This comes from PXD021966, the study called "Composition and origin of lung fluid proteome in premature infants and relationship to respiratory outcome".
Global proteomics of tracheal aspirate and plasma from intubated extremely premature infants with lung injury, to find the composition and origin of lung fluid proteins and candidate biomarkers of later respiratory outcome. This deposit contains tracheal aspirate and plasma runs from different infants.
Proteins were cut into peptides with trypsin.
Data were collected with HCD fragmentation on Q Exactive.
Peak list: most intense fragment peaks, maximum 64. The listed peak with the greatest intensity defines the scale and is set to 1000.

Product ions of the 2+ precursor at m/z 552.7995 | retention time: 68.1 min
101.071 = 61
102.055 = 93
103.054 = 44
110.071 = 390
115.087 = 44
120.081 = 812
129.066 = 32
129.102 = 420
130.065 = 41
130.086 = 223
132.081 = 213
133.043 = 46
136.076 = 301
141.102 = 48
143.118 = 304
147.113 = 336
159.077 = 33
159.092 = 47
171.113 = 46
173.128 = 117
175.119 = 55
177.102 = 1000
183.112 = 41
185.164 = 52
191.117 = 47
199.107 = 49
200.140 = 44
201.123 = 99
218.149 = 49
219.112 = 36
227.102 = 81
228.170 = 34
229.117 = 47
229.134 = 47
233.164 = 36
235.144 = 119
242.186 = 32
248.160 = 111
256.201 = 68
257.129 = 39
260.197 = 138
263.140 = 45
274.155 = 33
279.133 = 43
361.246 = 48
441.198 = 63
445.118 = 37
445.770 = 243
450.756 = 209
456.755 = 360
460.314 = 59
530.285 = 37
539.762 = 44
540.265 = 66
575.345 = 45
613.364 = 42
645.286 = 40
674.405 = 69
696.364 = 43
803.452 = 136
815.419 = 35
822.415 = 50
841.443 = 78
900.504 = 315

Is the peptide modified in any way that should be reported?
Yes. Mods: carbamidomethylation on the N-terminus.

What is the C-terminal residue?
Lysine (K)

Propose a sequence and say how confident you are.
[Carbamidomethyl]-FPEVDVLTK
Chance of being right: 90%

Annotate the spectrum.
102.055 = imm. E, 120.081 = imm. F, 129.102 = y1-H2O, 130.086 = y1-NH3, 147.113 = y1, 177.102 = a1, 199.107 = internal PE-CO, 201.123 = internal EV-CO, 227.102 = internal PE, 229.117 = internal EV, 248.160 = y2, 274.155 = a2, 361.246 = y3, 441.198 = internal PEVD, 450.756 = y8++, 460.314 = y4, 540.265 = internal PEVDV, 575.345 = y5, 645.286 = b5, 674.405 = y6, 803.452 = y7, 900.504 = y8

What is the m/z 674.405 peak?
m/z 674.405 is identified as y6, representing the last 6 residues (VDVLTK), charge 1+.

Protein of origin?
Apolipoprotein B-100 (APOB, P04114), residues 3791 to 3799.

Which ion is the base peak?
Ion: a1. m/z: 177.102. Corresponds to the first residue (F), charge 1+, minus CO.